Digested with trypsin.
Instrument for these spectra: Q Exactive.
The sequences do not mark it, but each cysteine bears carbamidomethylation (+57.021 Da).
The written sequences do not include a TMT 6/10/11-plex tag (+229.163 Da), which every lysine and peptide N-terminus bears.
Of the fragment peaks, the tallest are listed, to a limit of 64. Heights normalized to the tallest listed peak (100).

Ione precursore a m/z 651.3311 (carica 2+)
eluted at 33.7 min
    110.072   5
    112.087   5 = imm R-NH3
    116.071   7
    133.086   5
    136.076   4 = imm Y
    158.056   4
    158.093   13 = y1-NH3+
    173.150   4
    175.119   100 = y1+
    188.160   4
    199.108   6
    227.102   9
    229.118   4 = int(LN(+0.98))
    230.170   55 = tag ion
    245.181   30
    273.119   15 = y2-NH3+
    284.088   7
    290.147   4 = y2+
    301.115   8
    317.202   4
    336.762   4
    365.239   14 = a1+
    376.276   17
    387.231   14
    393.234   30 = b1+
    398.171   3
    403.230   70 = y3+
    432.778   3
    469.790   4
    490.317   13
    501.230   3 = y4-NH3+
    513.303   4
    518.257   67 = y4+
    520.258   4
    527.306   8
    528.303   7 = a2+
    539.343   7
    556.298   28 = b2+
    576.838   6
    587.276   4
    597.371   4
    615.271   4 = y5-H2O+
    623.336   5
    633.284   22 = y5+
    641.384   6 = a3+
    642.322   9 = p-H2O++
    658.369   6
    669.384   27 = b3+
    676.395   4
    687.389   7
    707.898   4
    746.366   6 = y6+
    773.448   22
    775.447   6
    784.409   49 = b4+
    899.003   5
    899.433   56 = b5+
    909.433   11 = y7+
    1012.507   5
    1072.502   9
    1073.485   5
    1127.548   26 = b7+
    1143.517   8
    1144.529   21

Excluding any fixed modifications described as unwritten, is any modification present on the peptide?
Yes, modified as follows: deamidation on N4.

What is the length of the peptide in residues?
Length: 8 residues.

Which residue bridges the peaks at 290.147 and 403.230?
The distance between the peaks is 113.083, which fits the residue mass of leucine or isoleucine (L/I), 113.084.

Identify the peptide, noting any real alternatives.
  YYLN(+0.98)DLDR (secure)

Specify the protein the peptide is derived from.
Guanine nucleotide-binding protein G(i) subunit alpha-3 (Gnai3, Q9DC51), residues 154 to 161 (shared; other genes: 3).

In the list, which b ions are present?
b1, b2, b3, b4, b5 and b7.